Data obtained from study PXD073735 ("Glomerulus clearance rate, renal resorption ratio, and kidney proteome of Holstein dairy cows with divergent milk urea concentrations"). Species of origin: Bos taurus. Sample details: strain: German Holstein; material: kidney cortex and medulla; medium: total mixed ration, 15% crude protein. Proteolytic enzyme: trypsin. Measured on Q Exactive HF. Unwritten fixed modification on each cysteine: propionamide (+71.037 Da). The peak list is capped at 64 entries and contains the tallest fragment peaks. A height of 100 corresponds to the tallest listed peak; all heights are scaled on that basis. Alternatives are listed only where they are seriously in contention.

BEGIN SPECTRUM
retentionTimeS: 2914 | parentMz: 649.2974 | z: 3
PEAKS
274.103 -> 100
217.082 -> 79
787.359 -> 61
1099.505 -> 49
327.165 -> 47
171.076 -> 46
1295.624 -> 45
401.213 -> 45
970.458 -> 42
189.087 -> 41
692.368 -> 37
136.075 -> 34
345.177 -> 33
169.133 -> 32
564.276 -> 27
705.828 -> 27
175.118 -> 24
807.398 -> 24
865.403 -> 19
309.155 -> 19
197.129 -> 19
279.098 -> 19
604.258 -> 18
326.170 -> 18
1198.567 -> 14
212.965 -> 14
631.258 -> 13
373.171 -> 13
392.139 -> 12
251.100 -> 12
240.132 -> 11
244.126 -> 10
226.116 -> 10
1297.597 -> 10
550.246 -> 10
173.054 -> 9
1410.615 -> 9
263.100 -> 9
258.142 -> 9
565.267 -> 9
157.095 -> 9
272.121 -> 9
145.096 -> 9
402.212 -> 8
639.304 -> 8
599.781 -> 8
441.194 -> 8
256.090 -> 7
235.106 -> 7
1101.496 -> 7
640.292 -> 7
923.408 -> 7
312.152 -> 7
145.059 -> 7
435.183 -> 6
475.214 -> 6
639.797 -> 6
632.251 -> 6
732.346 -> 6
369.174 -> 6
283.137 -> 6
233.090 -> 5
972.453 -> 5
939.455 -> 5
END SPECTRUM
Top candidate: TDGVYDPVEYDKYPER - almost certain, 99%
Share of listed intensity explained: 75%
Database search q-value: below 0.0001
Neutral mass: 1944.870 Da
Order not shown by the fragments: T1-D2, P14-E15
Peak annotations: imm. Y at 136.08; internal DG-28 at 145.06; internal GV at 157.10; internal PV-28 at 169.13; internal DG at 173.05; y1 at 175.12; a2 at 189.09; internal PV at 197.13; b2 at 217.08; internal DK at 244.13; internal YD-28 at 251.10; b3-18 at 256.09; internal DGV at 272.12; b3 at 274.10; internal YD at 279.10; internal DPV at 312.15; internal PVE at 326.17; a4 at 345.18; b4 at 373.17; y3 at 401.21; internal DGVY at 435.18; internal DPVE at 441.19; internal VYDP at 475.21; y4 at 564.28; internal PVEYD at 604.26; y10-18^2+ at 639.30; y10-17^2+ at 639.80; y10-17^2+ iso1 at 640.29; y5 at 692.37; y11^2+ at 705.83; y12^2+ at 787.36; y6 at 807.40; y14^2+ at 865.40; y7 at 970.46; y8 at 1099.51; y9 at 1198.57; y10 at 1295.62